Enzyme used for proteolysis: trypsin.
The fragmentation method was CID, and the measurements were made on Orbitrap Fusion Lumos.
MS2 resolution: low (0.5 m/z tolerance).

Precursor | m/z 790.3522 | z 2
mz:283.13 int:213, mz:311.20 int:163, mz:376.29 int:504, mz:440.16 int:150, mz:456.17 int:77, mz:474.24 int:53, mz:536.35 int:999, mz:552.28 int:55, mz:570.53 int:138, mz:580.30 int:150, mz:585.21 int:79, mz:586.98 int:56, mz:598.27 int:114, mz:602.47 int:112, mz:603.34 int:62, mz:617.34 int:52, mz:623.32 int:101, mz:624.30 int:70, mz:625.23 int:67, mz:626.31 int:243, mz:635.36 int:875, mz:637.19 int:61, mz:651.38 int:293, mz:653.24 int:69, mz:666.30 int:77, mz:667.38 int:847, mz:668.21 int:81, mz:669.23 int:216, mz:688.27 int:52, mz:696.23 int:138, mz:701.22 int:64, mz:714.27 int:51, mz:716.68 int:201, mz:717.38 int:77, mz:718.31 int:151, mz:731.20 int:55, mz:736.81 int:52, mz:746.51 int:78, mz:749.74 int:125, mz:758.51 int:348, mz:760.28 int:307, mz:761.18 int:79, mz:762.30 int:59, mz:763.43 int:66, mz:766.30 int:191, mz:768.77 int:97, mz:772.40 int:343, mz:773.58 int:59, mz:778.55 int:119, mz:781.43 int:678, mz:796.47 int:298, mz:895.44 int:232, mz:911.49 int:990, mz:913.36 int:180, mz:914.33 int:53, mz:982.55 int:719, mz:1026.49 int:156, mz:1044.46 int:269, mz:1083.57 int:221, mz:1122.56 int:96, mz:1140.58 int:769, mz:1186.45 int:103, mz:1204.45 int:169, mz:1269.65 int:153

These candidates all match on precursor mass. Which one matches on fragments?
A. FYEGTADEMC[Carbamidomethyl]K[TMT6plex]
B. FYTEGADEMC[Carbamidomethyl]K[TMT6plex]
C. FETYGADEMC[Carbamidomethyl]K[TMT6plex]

A.

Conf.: 0.99
Assigned peaks:
m/z 283.13: a2
m/z 311.20: b2
m/z 376.29: y1
m/z 440.16: b3
m/z 456.17: y5^2
m/z 536.35: y2
m/z 580.30: b5-18
m/z 598.27: b5
m/z 626.31: y9-18^2
m/z 635.36: y9^2
m/z 651.38: b6-18
m/z 667.38: y3
m/z 668.21: y3 M+1
m/z 669.23: b6
m/z 766.30: b7-18
m/z 781.43: precursor-18^2
m/z 796.47: y4
m/z 895.44: b8-18
m/z 911.49: y5
m/z 913.36: b8
m/z 914.33: b8 M+1
m/z 982.55: y6
m/z 1026.49: b9-18
m/z 1044.46: b9
m/z 1083.57: y7
m/z 1122.56: y8-18
m/z 1140.58: y8
m/z 1186.45: b10-18
m/z 1204.45: b10
m/z 1269.65: y9